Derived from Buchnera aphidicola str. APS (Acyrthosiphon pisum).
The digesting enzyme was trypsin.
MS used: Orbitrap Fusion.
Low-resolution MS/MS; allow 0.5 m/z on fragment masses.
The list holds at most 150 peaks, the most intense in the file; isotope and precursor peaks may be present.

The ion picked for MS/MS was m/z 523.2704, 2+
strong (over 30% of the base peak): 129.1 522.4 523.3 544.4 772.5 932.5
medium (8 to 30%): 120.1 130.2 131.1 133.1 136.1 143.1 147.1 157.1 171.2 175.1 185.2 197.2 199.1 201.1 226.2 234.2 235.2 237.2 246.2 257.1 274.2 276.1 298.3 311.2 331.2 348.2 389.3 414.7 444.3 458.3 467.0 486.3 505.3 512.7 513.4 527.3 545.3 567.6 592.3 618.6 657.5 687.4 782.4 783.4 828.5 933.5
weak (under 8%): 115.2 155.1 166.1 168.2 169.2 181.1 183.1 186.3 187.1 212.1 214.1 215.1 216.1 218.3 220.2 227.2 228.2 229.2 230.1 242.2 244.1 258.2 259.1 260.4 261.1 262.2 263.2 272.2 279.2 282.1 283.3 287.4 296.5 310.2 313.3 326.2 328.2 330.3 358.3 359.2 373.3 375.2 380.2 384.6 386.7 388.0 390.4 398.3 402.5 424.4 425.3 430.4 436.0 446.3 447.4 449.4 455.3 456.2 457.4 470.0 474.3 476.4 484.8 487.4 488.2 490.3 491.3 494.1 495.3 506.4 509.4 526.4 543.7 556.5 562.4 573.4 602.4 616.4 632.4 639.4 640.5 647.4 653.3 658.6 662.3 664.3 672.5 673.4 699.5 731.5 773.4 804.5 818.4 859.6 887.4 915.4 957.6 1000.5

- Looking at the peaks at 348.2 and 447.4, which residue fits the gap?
  Observed 99.2, residue mass 99.1, matched to valine (V).

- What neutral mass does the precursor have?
  Neutral mass: 1044.526 Da; formula: (m/z − 1.00728) × 2.

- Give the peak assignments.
  y5 544.4, y7 772.5, y1-H2O 129.1, y8 932.5, y1 147.1, b3 389.3, y6 657.5, y5 isotope 545.3, y3 348.2, y3-NH3 331.2, a2 246.2, y8 isotope 933.5, b2 274.2, y8++ 467.0, y2 234.2, y7 isotope 773.4, y6 isotope 658.6, y4 447.4, b3 isotope 390.4, y5-H2O 526.4, y6-NH3 640.5, y6-H2O 639.4, y3-H2O 330.3, y4-NH3 430.4

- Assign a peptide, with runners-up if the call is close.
  1. IC[Carbamidomethyl]DLPVNSK [0.99]